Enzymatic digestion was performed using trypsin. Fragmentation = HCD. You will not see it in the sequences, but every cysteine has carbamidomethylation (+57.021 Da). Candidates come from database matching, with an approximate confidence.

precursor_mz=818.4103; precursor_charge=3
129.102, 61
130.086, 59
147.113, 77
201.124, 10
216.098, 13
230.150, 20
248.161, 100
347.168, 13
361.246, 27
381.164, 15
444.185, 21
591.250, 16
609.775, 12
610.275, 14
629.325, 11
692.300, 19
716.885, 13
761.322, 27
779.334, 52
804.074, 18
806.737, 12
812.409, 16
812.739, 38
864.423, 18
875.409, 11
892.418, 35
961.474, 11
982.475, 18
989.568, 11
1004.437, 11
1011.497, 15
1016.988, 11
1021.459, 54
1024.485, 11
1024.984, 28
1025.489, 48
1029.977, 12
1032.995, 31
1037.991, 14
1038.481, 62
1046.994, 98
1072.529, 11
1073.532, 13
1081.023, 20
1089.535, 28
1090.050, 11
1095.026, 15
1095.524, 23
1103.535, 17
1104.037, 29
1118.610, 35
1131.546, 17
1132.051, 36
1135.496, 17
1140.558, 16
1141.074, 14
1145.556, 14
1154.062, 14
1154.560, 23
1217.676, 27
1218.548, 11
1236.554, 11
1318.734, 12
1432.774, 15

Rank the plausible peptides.
[+43.0058]-ERDFTSLENTVEERLTELTK 99%

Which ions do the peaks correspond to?
  147.113 y1+
  248.161 y2+
  361.246 y3+
  989.568 y8+
  1118.610 y9+
  1217.676 y10+
  1318.734 y11+
  1432.774 y12+
  716.885 y12++
  444.185 b3+
  591.250 b4+
  692.300 b5+
  779.334 b6+
  892.418 b7+
  1021.459 b8+
  1135.496 b9+
  1236.554 b10+
  875.409 b14++
  982.475 b16++
  1046.994 b17++
  1103.535 b18++
  1154.062 b19++
  129.102 y1-H2O+
  130.086 y1-NH3+
  230.150 y2-H2O+
  761.322 b6-H2O+
  381.164 b6-H2O++
  1004.437 b8-NH3+
  1218.548 b10-H2O+
  609.775 b10-H2O++
  1037.991 b17-H2O++
  1038.481 b17-NH3++
  1095.026 b18-NH3++
  1145.556 b19-NH3++
  864.423 a7+
  812.409 p-H2O+++
  812.739 p-NH3+++
  201.124 internal-SL
  216.098 internal-NT
  610.275 b10-H2O++ isotope
  1095.524 b18-NH3++ isotope
  1104.037 b18++ isotope
  1154.560 b19++ isotope

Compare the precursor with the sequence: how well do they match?
m/z calculated: 818.4100. Resulting error: +0.4 ppm.